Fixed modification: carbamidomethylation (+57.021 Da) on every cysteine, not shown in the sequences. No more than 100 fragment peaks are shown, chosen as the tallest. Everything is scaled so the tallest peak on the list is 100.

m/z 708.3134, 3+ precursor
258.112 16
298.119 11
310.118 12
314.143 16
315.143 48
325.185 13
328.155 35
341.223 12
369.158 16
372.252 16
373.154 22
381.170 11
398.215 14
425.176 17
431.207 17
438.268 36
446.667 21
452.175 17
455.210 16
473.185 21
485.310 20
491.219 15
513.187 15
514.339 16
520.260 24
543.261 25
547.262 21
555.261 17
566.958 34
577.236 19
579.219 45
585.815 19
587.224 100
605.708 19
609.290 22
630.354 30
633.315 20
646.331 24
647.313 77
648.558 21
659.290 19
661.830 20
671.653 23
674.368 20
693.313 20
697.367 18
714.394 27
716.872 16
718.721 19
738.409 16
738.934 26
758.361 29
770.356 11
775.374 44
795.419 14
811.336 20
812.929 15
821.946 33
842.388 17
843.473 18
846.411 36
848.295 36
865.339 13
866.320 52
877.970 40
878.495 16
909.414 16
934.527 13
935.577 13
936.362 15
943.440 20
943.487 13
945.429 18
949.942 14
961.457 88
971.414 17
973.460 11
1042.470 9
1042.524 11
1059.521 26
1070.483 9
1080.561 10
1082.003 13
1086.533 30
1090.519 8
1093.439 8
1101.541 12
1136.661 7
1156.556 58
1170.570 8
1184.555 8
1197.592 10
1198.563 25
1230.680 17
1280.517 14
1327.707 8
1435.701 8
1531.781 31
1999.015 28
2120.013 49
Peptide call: (+26)-MEWNYDAQVNAQQWADK (uncertain)
Measured neutral mass: 2121.918 Da
Interpreted peaks: b4+ = 587.224; y5+ = 647.313; y6+ = 775.374; b6-NH3+ = 848.295; y7+ = 846.411; y9+ = 1059.521; b3+ = 473.185; b7+ = 936.362

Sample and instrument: Origin (species): Mus musculus. The sample: material: sperm from caudal epididymis; time: 8 weeks old; multiplexed genotypes: Tmem232 knockout and wild type. The digestion used trypsin. Spectra were acquired on timsTOF Pro. Fragment m/z values are singly charged equivalents where a charge could be assigned, and as recorded otherwise.